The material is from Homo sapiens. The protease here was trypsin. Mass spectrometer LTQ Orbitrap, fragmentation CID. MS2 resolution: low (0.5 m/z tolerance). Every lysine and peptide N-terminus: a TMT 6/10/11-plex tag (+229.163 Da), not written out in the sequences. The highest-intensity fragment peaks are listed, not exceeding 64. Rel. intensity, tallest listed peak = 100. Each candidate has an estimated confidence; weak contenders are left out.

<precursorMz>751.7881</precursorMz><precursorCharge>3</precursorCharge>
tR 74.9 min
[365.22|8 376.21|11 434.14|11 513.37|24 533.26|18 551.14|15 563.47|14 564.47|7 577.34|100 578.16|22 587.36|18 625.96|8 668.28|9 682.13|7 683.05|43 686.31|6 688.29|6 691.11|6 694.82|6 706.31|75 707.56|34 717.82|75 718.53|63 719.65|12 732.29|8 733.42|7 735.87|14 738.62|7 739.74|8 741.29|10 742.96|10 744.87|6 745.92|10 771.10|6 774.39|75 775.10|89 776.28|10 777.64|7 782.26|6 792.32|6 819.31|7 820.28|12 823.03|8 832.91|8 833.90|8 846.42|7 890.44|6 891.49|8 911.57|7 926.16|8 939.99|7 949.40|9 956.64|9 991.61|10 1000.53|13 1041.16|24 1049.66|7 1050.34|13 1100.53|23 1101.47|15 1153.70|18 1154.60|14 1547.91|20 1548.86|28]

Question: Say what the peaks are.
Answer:
706.31	y7
819.31	y8
890.44	y9
1100.53	y11
551.14	y11^2
587.36	b1
513.37	b5^2
1153.70	b6
577.34	b6^2
625.96	b7^2
717.82	b9^2
1547.91	b10
774.39	b10^2
823.03	b11^2
956.64	b14^2
1000.53	b15^2
1049.66	b16^2
688.29	y7-18
745.92	precursor-18^3
1101.47	y11 M+1
1154.60	b6 M+1

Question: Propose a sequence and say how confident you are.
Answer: KPPMLQPLALPPGLSVH, probability 99%

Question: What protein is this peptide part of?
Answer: Phosphoribosylformylglycinamidine synthase (PFAS, O15067), residues 646 to 662.